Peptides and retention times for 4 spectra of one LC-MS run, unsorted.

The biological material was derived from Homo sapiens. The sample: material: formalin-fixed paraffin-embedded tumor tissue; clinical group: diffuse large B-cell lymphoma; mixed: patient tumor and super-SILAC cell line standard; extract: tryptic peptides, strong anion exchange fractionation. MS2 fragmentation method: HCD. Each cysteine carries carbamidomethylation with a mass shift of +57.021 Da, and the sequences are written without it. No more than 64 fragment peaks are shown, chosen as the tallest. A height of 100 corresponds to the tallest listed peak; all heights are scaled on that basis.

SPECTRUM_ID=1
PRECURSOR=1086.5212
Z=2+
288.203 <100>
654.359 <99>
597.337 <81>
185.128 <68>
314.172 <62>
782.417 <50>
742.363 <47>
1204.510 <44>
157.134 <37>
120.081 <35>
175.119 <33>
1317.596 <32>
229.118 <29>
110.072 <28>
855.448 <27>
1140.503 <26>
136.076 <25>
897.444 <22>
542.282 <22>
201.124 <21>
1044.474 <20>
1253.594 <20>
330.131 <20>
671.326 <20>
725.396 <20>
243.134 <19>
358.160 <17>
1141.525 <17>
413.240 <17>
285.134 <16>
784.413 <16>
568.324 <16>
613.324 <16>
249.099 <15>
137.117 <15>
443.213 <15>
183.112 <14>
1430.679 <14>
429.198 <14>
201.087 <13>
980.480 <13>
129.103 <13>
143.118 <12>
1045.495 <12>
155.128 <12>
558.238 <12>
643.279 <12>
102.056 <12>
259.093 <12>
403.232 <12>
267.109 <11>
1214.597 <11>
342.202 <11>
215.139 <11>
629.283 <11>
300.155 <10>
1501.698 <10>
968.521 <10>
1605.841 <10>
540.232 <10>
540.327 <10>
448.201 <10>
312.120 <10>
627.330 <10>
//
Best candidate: ALEVEEALLCM(ox)DGAGPPDLR (firm, 99%)
Identified fragments:
y1: 175.119
y2: 288.203
y3: 403.232
y5: 597.337
y6: 654.359
y7: 725.396
y8: 782.417
y9: 897.444
y10: 1044.474
y11: 1204.510
y12: 1317.596
y13: 1430.679
b2: 185.128
b3: 314.172
b4: 413.240
b5: 542.282
b6: 671.326
b7: 742.363
b8: 855.448
y10-CH4SO: 980.480
y12-CH4SO: 1253.594
a2: 157.134
int(EA): 201.087
int(EV-CO): 201.124
int(LE-CO): 215.139
int(EV): 229.118
int(LE): 243.134
int(EE): 259.093
int(EEA-H2O): 312.120
int(EEA): 330.131
int(LEV): 342.202
int(EVE): 358.160
int(VEEA): 429.198
int(EEAL): 443.213
imm E: 102.056
RT (min): 142.9

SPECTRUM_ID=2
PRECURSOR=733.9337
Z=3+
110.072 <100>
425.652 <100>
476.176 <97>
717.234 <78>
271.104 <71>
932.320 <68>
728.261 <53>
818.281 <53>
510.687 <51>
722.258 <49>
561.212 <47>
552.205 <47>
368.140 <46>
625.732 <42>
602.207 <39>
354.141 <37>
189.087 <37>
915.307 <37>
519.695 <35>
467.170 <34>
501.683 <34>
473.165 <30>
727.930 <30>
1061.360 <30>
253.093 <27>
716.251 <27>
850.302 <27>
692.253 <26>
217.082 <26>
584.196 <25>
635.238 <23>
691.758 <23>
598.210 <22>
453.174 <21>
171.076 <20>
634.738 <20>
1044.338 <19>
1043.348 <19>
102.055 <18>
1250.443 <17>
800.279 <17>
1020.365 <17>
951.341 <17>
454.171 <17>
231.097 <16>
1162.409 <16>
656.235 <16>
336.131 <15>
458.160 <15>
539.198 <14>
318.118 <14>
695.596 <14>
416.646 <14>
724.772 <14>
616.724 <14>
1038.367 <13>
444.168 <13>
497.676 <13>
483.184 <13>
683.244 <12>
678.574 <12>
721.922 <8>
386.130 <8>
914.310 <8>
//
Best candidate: DTHEDHDTSTENTDESN(deam)HD (firm, 99%)
Identified fragments:
y2: 271.104
y3: 386.130
y4: 473.165
y5: 602.207
y6: 717.234
y7: 818.281
y8: 932.320
y9: 1061.360
y10: 1162.409
b2: 217.082
b3: 354.141
b4: 483.184
b5: 598.210
b6(2+): 368.140
b7: 850.302
b7(2+): 425.652
b8: 951.341
b8(2+): 476.176
b9: 1038.367
b9(2+): 519.695
b11(2+): 634.738
b12(2+): 691.758
y2-H2O: 253.093
y5-H2O: 584.196
y7-H2O: 800.279
y8-H2O: 914.310
y8-NH3: 915.307
y9-H2O: 1043.348
y9-NH3: 1044.338
b3-H2O: 336.131
b7-H2O(2+): 416.646
b8-H2O(2+): 467.170
b9-H2O: 1020.365
b9-H2O(2+): 510.687
b10-H2O(2+): 561.212
b11-H2O: 1250.443
b11-H2O(2+): 625.732
b12-NH3(2+): 683.244
a2: 189.087
parent-H2O(3+): 727.930
parent-NH3(3+): 728.261
int(TE): 231.097
imm E: 102.055
imm H: 110.072
b11(2+)+i: 635.238
RT (min): 20.8

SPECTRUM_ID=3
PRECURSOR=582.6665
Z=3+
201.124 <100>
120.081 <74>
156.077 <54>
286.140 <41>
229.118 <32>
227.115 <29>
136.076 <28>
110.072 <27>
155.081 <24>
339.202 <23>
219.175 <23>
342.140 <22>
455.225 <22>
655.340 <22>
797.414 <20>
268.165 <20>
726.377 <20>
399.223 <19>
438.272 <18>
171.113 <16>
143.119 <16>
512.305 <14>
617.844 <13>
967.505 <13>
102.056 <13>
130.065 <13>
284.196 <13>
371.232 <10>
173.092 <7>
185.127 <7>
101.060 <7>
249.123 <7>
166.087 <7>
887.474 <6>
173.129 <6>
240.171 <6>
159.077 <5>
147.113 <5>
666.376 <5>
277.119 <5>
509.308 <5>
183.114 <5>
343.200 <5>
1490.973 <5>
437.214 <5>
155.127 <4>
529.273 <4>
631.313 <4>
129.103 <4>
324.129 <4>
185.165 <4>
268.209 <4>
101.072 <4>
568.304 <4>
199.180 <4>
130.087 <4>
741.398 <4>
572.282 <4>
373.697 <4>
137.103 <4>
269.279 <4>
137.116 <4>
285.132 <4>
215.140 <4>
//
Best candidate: DLGLLPGIAVAASLIDAH (firm, 99%)
Identified fragments:
y1: 156.077
y2: 227.115
y3: 342.140
y4: 455.225
y5: 568.304
y6: 655.340
y7: 726.377
y8: 797.414
y13(2+): 617.844
b2: 229.118
b3: 286.140
b4: 399.223
b5: 512.305
b7: 666.376
y3-H2O: 324.129
y4-H2O: 437.214
a2: 201.124
int(LG-CO): 143.119
int(PG): 155.081
int(AS): 159.077
int(LG): 171.113
int(IA): 185.127
int(LPG): 268.165
int(LGL): 284.196
int(PGIA): 339.202
int(AASL): 343.200
int(PGIAV): 438.272
int(PGIAVA): 509.308
imm H: 110.072
RT (min): 226.5

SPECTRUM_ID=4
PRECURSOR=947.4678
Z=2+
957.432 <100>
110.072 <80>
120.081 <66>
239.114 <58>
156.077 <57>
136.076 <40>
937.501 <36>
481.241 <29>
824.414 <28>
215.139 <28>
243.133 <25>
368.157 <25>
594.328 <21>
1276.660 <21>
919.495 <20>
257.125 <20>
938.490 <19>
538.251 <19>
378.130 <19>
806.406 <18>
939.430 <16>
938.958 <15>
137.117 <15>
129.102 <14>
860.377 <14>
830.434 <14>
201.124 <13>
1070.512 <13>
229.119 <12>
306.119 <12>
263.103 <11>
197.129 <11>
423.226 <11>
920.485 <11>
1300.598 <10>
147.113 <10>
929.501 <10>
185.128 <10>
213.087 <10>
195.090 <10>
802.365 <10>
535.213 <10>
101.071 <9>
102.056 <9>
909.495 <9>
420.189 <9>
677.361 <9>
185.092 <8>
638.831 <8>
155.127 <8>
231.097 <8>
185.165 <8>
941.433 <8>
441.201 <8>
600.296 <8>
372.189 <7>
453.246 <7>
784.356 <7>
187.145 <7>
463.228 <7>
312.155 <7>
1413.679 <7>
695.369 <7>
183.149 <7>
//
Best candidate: HTEILTELPPLDDYTH (firm, 99%)
Identified fragments:
y1: 156.077
y2: 257.125
y3: 420.189
y4: 535.213
y7: 860.377
y8: 957.432
y9: 1070.512
y11: 1300.598
y12: 1413.679
b2: 239.114
b3: 368.157
b4: 481.241
b5: 594.328
b6: 695.369
b7: 824.414
b8: 937.501
y8-H2O: 939.430
b4-H2O: 463.228
b6-H2O: 677.361
b7-H2O: 806.406
b8-H2O: 919.495
a4: 453.246
parent-NH3(2+): 938.958
int(LT-CO): 187.145
int(LT-H2O): 197.129
int(LD-CO): 201.124
int(TE-H2O): 213.087
int(LT): 215.139
int(LD): 229.119
int(TE): 231.097
int(EI): 243.133
int(PPLD): 423.226
int(PLDD): 441.201
int(PPLDD): 538.251
imm E: 102.056
imm H: 110.072
imm Y: 136.076
RT (min): 126.8